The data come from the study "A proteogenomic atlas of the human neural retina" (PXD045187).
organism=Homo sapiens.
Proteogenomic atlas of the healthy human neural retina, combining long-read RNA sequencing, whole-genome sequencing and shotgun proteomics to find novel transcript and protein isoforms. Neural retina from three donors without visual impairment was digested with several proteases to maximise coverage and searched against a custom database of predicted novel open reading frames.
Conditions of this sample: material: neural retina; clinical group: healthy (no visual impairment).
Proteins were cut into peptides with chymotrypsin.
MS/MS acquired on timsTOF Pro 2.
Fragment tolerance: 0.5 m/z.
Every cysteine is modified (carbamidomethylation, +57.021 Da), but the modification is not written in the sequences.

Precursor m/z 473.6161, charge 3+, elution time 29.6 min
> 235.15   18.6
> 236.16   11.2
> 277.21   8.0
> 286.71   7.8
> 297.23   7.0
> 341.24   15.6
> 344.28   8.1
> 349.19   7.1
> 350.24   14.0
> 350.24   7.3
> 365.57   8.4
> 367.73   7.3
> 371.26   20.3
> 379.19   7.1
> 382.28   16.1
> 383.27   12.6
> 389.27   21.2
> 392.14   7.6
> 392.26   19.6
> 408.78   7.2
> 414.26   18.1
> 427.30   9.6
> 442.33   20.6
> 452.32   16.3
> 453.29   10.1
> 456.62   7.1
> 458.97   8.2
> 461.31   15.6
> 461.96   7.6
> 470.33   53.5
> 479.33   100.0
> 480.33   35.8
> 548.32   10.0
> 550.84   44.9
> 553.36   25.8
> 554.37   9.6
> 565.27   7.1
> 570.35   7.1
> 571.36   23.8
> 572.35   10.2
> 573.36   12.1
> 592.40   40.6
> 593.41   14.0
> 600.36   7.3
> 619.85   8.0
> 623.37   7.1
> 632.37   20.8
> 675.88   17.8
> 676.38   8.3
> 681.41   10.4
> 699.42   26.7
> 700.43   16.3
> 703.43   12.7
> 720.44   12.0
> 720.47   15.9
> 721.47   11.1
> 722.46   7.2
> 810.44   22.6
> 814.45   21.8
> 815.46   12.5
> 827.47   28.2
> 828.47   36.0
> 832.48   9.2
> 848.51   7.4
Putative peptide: KELVTQQLPHLL (99%)
Modified residues: none; Calculated mass: 1417.8293 Da; Error: -2.0 ppm; Intensity explained: 49%; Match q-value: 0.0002; Organism: Homo sapiens; Residues the ladder does not order: K1-L3, H10-L12
Fragment ions: b6^2 = 350.24, b3 = 371.26, y3 = 382.28, b7^2 = 414.26, a4 = 442.33, b4-H2O = 452.32, y4-H2O = 461.31, b8-H2O^2 = 461.96, b4 = 470.33, y4 = 479.33, y4 isotope = 480.33, b5-H2O = 553.36, b5 = 571.36, b5 isotope = 572.35, y5 = 592.40, y5 isotope = 593.41, b6-H2O = 681.41, b6 = 699.42, y6 = 720.47, b7 = 827.47, y7 = 848.51